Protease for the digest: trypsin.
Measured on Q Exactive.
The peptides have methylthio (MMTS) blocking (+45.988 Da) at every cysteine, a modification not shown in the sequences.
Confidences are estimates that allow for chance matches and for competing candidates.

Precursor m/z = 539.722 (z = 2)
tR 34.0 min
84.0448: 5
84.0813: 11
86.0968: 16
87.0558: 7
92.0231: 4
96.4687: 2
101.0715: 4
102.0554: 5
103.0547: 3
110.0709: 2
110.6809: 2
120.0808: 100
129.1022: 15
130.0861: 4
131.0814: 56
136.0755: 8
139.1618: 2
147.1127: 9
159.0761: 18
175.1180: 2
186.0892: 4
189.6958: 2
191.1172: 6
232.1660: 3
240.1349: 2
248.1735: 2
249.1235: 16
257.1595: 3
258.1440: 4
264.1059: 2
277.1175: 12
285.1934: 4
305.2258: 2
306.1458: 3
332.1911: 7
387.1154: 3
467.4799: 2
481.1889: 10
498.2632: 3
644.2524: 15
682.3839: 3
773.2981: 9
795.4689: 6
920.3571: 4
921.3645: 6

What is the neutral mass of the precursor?
1077.429 Da, obtained as 2 × (m/z − 1.00728).

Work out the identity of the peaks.
y1 147.11, y3 332.19, y4 481.19, y5 644.25, y6 773.30, y7 920.36, b2 159.08, b3 306.15, y1-H2O 129.10, y1-NH3 130.09, y2-H2O 257.16, y2-NH3 258.14, a2 131.08, internal GQ 186.09, internal FE-CO 249.12, internal FE 277.12, immonium E-H2O 84.04, immonium K-NH3 84.08, immonium Q 101.07, immonium E 102.06, immonium F 120.08, immonium Y 136.08

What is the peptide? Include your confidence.
SAFEYCGQK
Estimated probability: 99%

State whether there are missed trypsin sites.
It has none.

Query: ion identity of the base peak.
The ion immonium F gives the peak at m/z 120.0808; it corresponds to the immonium ion of phenylalanine.

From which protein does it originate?
L-glutamate gamma-semialdehyde dehydrogenase (LOC103514504, A0A3Q0J968), residues 307 to 315.

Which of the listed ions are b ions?
b2 and b3.